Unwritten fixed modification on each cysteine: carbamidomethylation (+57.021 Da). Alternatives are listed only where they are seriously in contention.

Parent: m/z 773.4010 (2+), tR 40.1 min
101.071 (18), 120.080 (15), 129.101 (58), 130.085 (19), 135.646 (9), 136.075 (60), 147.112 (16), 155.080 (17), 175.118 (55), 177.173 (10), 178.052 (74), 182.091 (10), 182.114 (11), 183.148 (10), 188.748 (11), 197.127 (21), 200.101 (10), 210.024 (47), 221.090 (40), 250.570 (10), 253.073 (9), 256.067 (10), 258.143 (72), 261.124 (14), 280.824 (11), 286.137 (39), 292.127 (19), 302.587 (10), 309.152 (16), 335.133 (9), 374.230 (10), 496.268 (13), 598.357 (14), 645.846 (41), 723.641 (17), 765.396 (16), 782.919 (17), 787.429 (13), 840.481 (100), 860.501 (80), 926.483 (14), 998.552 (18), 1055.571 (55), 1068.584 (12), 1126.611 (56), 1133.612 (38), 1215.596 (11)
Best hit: YGAQAGGTPGVELAVR, 90%
Mods: none
Calculated monoisotopic mass: 1544.7947 Da
Error: -4.7 ppm
Intensity explained: 38%
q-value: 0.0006
Taxon: Streptomyces coelicolor
Peak identities:
imm(Q) 101.071
imm(Y) 136.075
y1 175.118
b2 221.090
int GVE 286.137
b3 292.127
int PGVEL 496.268
y8 840.481
y10 998.552
y11 1055.571
y12 1126.611

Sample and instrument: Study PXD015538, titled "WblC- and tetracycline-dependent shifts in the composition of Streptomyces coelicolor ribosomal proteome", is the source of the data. Taxon: Streptomyces coelicolor A3(2). The sample: strain: A3(2); material: 70S ribosome fraction; genotype: wild type; treatment: untreated. The proteins had been digested by trypsin. Fragmentation: HCD; instrument: Q Exactive.